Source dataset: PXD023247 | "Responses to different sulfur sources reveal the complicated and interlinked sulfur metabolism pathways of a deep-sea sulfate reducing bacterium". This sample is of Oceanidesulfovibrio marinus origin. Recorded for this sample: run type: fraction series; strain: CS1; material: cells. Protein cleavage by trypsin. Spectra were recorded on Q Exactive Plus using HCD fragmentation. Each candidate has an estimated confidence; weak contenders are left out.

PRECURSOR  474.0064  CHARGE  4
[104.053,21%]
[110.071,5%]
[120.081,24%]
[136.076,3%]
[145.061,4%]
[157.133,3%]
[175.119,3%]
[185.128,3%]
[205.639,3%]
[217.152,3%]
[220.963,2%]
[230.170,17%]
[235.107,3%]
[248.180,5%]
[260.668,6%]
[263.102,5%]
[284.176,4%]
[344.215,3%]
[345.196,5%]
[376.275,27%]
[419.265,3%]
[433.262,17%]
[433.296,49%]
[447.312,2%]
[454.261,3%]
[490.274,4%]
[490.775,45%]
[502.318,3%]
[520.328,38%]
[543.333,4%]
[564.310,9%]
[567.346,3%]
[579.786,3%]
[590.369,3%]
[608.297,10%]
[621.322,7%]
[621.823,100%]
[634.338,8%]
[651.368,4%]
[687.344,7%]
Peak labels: 104.05 immonium M; 120.08 immonium F; 136.08 immonium Y; 145.06 internal SG; 217.15 y2²⁺; 230.17 cleaved tag; 235.11 internal DF-CO; 260.67 y3²⁺; 263.10 internal DF; 345.20 b1; 376.28 y1; 433.26 b3²⁺; 433.30 y2; 490.78 b4²⁺; 502.32 y3-H2O; 520.33 y3; 564.31 b5²⁺; 621.82 b6²⁺; 634.34 y4-NH3; 651.37 y4; 687.34 b7²⁺
Call: [+229.1629]-DYK[+229.1629]DFDMSGK[+229.1629] (0.99)
PTMs: a TMT 6/10/11-plex tag on the N-terminus, a TMT 6/10/11-plex tag on K3 and a TMT 6/10/11-plex tag on K10
Chemical formula: C76[13C]12H136N15[15N]3O25S
Monoisotopic mass: 1891.9958 Da
Share of listed intensity explained: 85%
Bonds covered: 8 of 9
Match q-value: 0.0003
Taxon: Oceanidesulfovibrio marinus
Measured neutral mass: 1891.996 Da
Order not fixed by the main ion series: Y2-K3